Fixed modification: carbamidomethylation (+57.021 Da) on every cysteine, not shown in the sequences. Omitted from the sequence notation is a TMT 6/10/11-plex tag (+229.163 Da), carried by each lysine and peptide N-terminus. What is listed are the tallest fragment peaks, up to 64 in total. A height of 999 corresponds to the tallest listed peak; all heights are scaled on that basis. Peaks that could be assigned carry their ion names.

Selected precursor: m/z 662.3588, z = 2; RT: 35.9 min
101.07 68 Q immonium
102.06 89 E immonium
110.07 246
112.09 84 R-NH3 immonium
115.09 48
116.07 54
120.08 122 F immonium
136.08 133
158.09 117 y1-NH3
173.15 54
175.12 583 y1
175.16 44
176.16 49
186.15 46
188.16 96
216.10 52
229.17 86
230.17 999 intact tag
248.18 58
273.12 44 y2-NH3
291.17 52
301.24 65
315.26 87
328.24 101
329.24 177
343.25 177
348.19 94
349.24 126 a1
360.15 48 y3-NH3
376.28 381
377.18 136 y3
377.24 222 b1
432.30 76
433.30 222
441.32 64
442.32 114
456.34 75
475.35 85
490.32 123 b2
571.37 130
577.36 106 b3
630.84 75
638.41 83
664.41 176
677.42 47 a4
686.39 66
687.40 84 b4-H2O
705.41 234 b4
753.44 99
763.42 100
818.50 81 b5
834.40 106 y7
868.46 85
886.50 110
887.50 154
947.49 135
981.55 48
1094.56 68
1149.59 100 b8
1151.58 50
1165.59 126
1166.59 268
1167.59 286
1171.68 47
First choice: FLSQIESDR [99%]
Molecular formula: C55[13C]4H95N14[15N]O19; Calculated mass: 1322.7033 Da; Error: -0.2 ppm; Matched intensity: 42%; Bond coverage: 7 of 8; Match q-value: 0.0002

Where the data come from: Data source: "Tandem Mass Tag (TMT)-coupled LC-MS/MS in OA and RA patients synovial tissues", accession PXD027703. Sample: Homo sapiens. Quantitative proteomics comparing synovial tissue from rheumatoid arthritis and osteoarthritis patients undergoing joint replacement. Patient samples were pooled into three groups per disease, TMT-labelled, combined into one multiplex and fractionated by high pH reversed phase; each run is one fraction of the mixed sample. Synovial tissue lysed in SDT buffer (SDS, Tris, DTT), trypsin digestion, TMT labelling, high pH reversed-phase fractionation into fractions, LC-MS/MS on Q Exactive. Recorded for this sample: run type: fraction series; material: synovial tissue; mixed groups: rheumatoid arthritis pools and osteoarthritis pools; extract: high pH reversed-phase peptide fraction. Protease used: trypsin. MS2 spectra: HCD, acquired on Q Exactive.